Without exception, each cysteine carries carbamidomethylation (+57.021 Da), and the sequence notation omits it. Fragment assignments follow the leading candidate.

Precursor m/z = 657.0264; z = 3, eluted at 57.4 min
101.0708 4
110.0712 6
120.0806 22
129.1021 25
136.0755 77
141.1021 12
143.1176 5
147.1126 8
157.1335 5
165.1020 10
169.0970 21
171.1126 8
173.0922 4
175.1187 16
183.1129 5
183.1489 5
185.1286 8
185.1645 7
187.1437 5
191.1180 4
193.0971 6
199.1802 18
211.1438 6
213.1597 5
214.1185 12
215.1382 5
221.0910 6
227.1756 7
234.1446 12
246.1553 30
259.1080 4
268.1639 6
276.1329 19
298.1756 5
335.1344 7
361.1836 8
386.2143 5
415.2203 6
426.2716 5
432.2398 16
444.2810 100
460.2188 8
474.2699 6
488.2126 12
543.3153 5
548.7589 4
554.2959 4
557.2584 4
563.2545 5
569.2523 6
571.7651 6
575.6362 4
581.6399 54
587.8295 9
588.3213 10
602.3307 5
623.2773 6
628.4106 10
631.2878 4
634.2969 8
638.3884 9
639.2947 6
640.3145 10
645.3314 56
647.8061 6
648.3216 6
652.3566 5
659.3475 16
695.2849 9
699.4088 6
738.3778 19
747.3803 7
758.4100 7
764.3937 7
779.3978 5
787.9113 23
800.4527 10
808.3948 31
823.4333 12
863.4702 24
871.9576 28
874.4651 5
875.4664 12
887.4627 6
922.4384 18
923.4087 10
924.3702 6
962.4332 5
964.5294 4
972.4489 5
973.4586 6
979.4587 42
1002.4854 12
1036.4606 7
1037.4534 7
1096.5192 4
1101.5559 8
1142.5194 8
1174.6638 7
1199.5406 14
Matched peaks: 136.0755 imm Y, 175.1187 y1, 199.1802 a2, 227.1756 b2, 268.1639 internal PAV, 432.2398 y7++, 569.2523 internal PAVGDE, 581.6399 y16+++, 587.8295 y10++, 652.3566 y11++, 738.3778 y13++, 779.3978 y14-NH3++, 787.9113 y14++, 823.4333 y15++, 863.4702 y7, 871.9576 y16++, 874.4651 b9-H2O, 964.5294 y8, 1174.6638 y10
Suggested sequence: LLPAVGDEPLTPGKDYKR
Estimated confidence: high
PTMs: none | Molecular formula: C89H145N23O27 | Calculated monoisotopic mass: 1968.0680 Da | Bond coverage: 9 of 17 | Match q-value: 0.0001
Further peaks fit a co-eluting peptide: LGYGNYGNLDAR [z=2] - 171.1126 b2, 246.1553 y2, 361.1836 y3, 474.2699 y4, 645.3314 y6, 808.3948 y7, 922.4384 y8, 979.4587 y9, 1142.5194 y10, 1199.5406 y11

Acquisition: Enzymatic digestion was performed using trypsin. MS2 spectra: HCD, acquired on Orbitrap Exploris 480.